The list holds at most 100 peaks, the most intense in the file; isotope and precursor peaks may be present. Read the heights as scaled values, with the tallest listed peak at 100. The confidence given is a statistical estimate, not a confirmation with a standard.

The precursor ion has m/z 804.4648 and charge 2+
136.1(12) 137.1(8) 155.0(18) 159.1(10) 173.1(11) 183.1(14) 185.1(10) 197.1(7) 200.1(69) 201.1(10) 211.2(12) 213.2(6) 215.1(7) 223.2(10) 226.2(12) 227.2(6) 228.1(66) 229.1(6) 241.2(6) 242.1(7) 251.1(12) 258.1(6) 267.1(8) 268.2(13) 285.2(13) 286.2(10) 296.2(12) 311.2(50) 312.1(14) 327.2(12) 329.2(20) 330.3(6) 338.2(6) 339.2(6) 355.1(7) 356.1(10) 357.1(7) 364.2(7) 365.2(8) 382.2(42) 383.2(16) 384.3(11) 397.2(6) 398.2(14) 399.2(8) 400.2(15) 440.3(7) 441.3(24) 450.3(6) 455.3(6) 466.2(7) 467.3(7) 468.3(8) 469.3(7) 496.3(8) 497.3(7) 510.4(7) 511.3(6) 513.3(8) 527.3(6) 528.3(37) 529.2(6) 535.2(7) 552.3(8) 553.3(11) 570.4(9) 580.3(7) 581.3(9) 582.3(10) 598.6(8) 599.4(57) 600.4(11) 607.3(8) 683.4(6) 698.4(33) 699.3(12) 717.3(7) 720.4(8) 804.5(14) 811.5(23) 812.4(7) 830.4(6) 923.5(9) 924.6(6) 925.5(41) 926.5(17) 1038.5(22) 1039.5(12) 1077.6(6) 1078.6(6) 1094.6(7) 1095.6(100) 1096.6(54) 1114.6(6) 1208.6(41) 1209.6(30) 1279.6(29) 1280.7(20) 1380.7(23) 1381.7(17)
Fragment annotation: 155.0 (y1 +K[+8.0142]), 226.2 (y2 +A), 327.2 (y3 +T), 441.3 (y5 +GG), 528.3 (y6 +S), 599.4 (y7 +A), 698.4 (y8 +V), 811.5 (y9 +L), 925.5 (y10 +N), 1038.5 (y11 +L), 1095.6 (y12 +G), 1208.6 (y13 +L), 1279.6 (y14 +A), 1380.7 (y15 +T), 228.1 (b2 +NL), 329.2 (b3 +T), 400.2 (b4 +A), 513.3 (b5 +L), 570.4 (b6 +G), 683.4 (b7 +L), 581.3 (y7-H2O), 582.3 (y7-NH3), 1077.6 (y12-H2O), 211.2 (b2-NH3), 311.2 (b3-H2O), 382.2 (b4-H2O), 496.3 (b5-NH3), 552.3 (b6-H2O), 553.3 (b6-NH3), 200.1 (a2), 529.2 (y6 iso1), 600.4 (y7 iso1), 699.3 (y8 iso1), 812.4 (y9 iso1), 926.5 (y10 iso1), 1039.5 (y11 iso1), 1096.6 (y12 iso1), 1209.6 (y13 iso1), 1280.7 (y14 iso1), 1381.7 (y15 iso1)
Best candidate: NLTALGLNLVASGGTAK[+8.0142] (firm)
Monoisotopic mass: 1606.9134 Da; Bond coverage: 14 of 16; Protein match: Bifunctional purine biosynthesis protein ATIC (ATIC, P31939); Taxon: Homo sapiens; Residues the ladder does not order: N1-L2

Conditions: This sample is of Homo sapiens origin. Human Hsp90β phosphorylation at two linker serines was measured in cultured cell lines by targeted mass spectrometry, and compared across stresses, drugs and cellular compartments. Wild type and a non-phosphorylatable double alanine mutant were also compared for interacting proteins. Instrument = Orbitrap Fusion. MS2 resolution: low (0.5 m/z tolerance).